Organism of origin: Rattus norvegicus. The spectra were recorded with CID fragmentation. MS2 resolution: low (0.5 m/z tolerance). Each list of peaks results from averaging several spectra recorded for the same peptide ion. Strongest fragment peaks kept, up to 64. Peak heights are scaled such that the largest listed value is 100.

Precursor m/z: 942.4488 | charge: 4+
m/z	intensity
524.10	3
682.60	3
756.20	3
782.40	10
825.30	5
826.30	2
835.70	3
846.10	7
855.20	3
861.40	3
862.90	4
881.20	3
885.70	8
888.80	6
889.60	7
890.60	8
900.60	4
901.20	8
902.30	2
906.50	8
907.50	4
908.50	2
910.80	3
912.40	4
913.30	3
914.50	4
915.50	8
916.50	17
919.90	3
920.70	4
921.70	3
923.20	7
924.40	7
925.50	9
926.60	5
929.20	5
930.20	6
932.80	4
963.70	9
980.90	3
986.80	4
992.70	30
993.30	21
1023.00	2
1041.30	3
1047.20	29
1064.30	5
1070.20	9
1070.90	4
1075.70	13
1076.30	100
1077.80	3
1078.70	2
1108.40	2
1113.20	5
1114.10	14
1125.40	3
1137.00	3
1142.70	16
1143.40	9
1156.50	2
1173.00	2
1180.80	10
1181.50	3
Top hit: EVLSISYSSTNLEWLHGC(cam)PPPYHTFEEPSYVK
Probability correct: 90%
Modifications: carbamidomethylation on C18; Cleavages seen: 8 of 31; Protein: Cytochrome c oxidase subunit 1 (Mt-co1, P05503); Species: Rattus norvegicus; Stretches of unproven order: E1-L3, S4-I5, S9-N11, L12-E13, W14-L15, H16-K32
Peak identities:
y17 2+ 1023.00
y19 3+ 782.40
y24 3+ 963.70
y25 3+ 992.70
y26 3+ 1047.20
y27 3+ 1076.30
y29 3+ 1142.70
b11 1181.50